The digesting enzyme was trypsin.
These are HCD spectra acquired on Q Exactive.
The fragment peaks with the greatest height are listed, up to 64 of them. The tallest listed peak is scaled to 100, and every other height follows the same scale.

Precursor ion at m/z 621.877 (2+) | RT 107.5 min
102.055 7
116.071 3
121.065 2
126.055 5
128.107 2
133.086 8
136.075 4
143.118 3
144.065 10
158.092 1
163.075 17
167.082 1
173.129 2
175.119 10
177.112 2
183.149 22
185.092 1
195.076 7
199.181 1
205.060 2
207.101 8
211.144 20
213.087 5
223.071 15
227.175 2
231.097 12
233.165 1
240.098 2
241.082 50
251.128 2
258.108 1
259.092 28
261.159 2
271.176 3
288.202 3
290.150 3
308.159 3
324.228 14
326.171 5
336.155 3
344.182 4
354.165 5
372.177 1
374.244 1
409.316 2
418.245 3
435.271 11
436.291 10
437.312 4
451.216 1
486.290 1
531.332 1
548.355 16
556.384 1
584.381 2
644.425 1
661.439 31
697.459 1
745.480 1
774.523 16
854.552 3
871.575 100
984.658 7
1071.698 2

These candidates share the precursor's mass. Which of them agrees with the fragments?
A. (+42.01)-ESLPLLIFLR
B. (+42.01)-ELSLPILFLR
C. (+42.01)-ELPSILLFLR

A, i.e. (+42.01)-ESLPLLIFLR.

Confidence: very likely, 90%
Explained peaks:
871.575,y7
241.082,b2-H2O
661.439,y5
259.092,b2
183.149,int LP-CO
211.144,int LP
774.523,y6
548.355,y4
324.228,int LPL
231.097,a2
435.271,y3
175.119,y1
144.065,a1
436.291,y7++
984.658,y8
102.055,imm E
354.165,b3-H2O
344.182,a3
437.312,int LPLL
854.552,y7-NH3
418.245,y3-NH3
288.202,y2
271.176,y2-NH3
584.381,int PLLIF
227.175,int LL
261.159,int IF
1071.698,y9
374.244,int LIF
233.165,int IF-CO
372.177,b3
531.332,y4-NH3
451.216,b4-H2O
199.181,int LL-CO
158.092,y1-NH3
697.459,int PLLIFL